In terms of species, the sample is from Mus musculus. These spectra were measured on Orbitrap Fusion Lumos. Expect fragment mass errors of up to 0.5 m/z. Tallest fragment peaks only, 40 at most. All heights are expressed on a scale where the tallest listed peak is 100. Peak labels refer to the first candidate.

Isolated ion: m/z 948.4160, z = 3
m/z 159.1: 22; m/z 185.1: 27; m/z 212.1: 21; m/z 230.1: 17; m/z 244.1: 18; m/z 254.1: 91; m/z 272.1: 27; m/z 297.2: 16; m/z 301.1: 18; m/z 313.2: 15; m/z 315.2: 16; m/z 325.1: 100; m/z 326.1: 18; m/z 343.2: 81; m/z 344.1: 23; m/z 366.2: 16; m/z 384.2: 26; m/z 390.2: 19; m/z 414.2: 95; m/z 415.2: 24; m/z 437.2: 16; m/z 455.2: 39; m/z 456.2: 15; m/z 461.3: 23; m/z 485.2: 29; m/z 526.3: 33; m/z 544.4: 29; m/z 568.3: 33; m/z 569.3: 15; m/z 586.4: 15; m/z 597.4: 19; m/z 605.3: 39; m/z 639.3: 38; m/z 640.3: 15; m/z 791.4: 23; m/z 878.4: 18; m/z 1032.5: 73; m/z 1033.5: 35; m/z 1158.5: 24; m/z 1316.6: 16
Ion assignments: none made
Peptide call: unassigned
Observed mass: 2842.226 Da